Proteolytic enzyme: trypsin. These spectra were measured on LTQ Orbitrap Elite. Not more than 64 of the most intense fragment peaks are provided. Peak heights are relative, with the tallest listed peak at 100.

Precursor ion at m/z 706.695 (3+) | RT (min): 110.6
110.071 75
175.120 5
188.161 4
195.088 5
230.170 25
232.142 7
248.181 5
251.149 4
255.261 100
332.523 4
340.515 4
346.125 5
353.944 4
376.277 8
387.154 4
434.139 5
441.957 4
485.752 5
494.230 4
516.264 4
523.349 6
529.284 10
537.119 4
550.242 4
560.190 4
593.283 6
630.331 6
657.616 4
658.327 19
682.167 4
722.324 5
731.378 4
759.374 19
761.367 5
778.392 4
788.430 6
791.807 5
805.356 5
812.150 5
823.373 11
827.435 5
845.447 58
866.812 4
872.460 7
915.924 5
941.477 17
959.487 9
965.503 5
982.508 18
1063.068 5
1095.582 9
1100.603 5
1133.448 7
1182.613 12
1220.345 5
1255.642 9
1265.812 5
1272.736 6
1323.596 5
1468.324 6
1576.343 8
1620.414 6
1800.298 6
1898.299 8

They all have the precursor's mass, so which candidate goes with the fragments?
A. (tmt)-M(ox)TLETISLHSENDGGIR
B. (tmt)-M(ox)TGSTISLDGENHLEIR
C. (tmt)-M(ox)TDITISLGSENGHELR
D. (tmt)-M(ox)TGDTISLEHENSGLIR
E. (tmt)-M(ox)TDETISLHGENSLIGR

Final answer: E, (tmt)-M(ox)TDETISLHGENSLIGR. The matched b and y ions number 2 for A, 2 for B, 3 for C, 3 for D and 10 for E.

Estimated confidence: very strong, 99%
Assignments:
110.071 → immonium H
175.120 → y1
230.170 → intact tag
232.142 → y2
346.125 → TDE internal
529.284 → b3-CH4SO
593.283 → b3
658.327 → b4-CH4SO
722.324 → b4
759.374 → b5-CH4SO
788.430 → y7
805.356 → b5-H2O
823.373 → b5
827.435 → y8-H2O
845.447 → y8
872.460 → b6-CH4SO
959.487 → b7-CH4SO
982.508 → y9
1095.582 → y10
1182.613 → y11
1255.642 → b9-H2O